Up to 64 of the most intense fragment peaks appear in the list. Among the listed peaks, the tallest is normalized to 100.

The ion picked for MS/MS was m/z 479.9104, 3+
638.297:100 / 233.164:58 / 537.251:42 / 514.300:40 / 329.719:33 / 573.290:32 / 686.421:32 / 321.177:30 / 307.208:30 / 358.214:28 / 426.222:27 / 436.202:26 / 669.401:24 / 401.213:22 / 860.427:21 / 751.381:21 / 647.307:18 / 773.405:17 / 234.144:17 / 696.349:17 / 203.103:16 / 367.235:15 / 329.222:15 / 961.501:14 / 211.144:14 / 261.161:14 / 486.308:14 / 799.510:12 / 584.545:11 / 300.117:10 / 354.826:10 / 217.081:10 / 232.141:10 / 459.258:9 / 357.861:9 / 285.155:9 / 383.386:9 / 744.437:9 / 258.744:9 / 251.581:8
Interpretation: FIDTTSK(lac)FGHGR (confidence 75%)
Precursor neutral mass: 1436.709 Da
Peak annotations: 232.141 y2; 233.164 a2; 261.161 b2; 426.222 y4; 573.290 y5; 647.307 b6-H2O; 773.405 y6

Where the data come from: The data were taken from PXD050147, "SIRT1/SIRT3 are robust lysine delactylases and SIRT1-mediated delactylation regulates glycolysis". Species sampled: Homo sapiens. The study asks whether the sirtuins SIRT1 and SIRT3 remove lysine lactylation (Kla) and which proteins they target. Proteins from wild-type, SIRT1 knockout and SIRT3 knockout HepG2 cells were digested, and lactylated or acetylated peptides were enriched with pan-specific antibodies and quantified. Conditions of this sample: strain: HepG2; material: cells; health: hepatoblastoma; genotype: SIRT1 knockout; extract: lysine lactylation peptide enrichment (pan anti-Kla). Digestion of the proteins employed trypsin. MS2 spectra: HCD, acquired on Q Exactive HF.